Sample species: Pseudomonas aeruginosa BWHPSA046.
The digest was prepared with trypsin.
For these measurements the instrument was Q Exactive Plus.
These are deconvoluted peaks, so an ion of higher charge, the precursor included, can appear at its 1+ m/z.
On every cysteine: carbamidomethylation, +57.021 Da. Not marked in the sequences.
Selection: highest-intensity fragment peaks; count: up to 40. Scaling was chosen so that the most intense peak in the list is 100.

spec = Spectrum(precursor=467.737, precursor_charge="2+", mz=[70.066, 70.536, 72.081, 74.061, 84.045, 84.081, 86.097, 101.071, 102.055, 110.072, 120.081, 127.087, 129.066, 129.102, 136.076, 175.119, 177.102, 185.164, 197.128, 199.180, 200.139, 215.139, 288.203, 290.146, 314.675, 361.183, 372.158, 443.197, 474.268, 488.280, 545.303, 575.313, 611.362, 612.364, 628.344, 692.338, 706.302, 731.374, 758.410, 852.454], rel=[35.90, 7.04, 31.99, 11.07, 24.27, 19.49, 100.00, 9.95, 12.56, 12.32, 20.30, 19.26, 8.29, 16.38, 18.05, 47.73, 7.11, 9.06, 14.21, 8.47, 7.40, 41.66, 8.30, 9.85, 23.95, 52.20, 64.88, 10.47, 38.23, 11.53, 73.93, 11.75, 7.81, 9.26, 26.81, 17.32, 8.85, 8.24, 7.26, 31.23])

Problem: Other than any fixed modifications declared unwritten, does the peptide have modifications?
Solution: Yes. On the peptide: oxidation on M3.

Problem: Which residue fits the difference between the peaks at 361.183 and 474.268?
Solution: The gap is 113.085, which matches leucine or isoleucine (L/I), residue mass 113.084.

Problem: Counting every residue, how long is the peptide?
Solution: Peptide length = 8 residues.

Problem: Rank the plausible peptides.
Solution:
- EIM[+15.9949]ALADR	0.99

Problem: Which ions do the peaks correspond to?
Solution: 84.045 E-H2O immonium, 86.097 L/I immonium, 102.055 a1+, 175.119 y1+, 215.139 a2+, 290.146 y2+, 361.183 y3+, 372.158 b3-H2O+, 443.197 b4-H2O+, 474.268 y4+, 545.303 y5+, 628.344 y6-CH4SO+, 692.338 y6+

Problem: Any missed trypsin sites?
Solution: Zero.

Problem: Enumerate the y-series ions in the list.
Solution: y1, y2, y3, y4, y5 and y6.